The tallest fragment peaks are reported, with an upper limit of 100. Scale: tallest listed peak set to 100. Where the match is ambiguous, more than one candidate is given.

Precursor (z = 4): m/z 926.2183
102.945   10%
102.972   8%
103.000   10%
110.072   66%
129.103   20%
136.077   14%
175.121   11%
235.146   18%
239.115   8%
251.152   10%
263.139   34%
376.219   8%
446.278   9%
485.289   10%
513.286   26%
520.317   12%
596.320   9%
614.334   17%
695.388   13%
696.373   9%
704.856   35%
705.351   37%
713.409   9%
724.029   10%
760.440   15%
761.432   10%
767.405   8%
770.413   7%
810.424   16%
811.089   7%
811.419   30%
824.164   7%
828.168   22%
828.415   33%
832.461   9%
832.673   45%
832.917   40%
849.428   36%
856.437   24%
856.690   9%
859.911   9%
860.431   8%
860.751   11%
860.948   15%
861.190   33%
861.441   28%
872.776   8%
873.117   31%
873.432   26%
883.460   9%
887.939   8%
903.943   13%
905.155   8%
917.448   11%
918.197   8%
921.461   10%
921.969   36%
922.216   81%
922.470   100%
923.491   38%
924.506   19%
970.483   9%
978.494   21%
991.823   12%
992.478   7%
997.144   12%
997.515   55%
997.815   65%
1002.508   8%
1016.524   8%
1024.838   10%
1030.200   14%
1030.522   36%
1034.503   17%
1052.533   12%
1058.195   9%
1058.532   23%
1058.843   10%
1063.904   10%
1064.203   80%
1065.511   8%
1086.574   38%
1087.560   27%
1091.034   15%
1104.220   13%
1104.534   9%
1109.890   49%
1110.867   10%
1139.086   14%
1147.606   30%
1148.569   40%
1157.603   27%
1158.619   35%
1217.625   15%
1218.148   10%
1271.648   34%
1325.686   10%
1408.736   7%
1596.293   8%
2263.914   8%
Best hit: YVIHTVGPIWSGGNRGEDELLHNAYYNSLSLAR (confidence 99%)
Modifications: none | Formula: C166H249N47O50 | Theoretical neutral mass: 3700.8386 Da | Precursor error: +1.5 ppm | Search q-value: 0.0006 | Protein match: O-acetyl-ADP-ribose deacetylase (GFC01_14830, A0A6N7IUC8) | Order taken from the database: Y1-V2, P8-E19, N27-L29, S30-A32
Peak identities: y1 = 175.121; y4 = 446.278; y7 = 760.440; y8 = 923.491; y9 = 1086.574; y10 = 1157.603; y11 = 1271.648; y12++ = 704.856; y27+++ = 997.144; y28+++ = 1030.200; b2 = 263.139; b3 = 376.219; b4 = 513.286; b5 = 614.334; b6 = 713.409; b7 = 770.413; b19++ = 1034.503; b20++ = 1091.034; b21++ = 1147.606; b22+++ = 811.089; b24+++ = 872.776; b5-H2O = 596.320; b6-H2O = 695.388; b15-H2O++ = 810.424; b17-NH3++ = 903.943; b21-NH3++ = 1139.086; a2 = 235.146; a4 = 485.289; parent-NH3++++ = 921.969; immonium H = 110.072; immonium Y = 136.077; parent-NH3++++ 13C = 922.216; parent-NH3++++ 13C2 = 922.470

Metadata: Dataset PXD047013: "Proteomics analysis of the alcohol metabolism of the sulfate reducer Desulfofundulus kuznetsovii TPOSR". Organism of origin: Desulfofundulus sp. TPOSR. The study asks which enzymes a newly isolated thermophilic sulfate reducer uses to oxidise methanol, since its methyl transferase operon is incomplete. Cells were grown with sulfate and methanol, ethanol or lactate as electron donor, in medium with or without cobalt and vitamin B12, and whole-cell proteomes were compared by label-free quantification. Sample conditions: strain: TPOSR (DSM 110707); genome: GCF_011393055.1; material: cells; treatment: lactate (20 mM) as electron donor; time: mid-exponential phase. Digestion protease: trypsin. Instrument and fragmentation method: Orbitrap Exploris 480, HCD.